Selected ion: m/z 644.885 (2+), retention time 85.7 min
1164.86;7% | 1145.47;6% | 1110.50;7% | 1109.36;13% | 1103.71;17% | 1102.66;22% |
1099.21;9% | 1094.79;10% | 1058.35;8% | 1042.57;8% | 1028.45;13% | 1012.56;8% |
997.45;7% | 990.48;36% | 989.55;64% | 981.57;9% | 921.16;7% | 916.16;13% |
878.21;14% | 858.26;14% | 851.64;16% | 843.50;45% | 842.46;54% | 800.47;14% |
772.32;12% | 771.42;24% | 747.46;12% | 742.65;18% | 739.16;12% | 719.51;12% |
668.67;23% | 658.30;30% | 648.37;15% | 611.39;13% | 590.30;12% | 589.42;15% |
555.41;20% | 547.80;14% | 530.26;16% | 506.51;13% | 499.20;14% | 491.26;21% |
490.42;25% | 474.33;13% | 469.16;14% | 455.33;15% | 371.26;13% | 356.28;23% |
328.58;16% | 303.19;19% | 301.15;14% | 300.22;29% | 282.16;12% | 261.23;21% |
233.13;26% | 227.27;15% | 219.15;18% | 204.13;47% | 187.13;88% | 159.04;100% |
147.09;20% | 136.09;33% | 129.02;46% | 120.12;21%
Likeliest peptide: SVLFAIQNLVGK (0.99)
Calculated mass: 1287.7551 Da; Explained intensity: 49%; Cleavages seen: 9 of 11; Source protein: Midasin (XELAEV_18027277mg, A0A974HJW6); Position in protein: 4525-4536; Measured neutral mass: 1287.755 Da
Assignments:
159.04	a2
187.13	b2
989.55	y9
842.46	y8
204.13	y2
129.02	y1-H2O
990.48	y9 iso1
658.30	y6
300.22	b3
771.42	y7
1102.66	y10
120.12	Imm-F
147.09	y1
303.19	y3
1103.71	y10 iso1
530.26	y5
772.32	y7 iso1
282.16	b3-H2O

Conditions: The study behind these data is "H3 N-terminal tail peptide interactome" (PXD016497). organism=Xenopus laevis. The sample: material: egg extract; extract: biotinylated H3.3 N-terminal tail peptide pull-down, streptavidin beads. The protease used was trypsin. Run on Orbitrap Fusion, fragmented with HCD. Fragment m/z values are accurate only to about 0.5.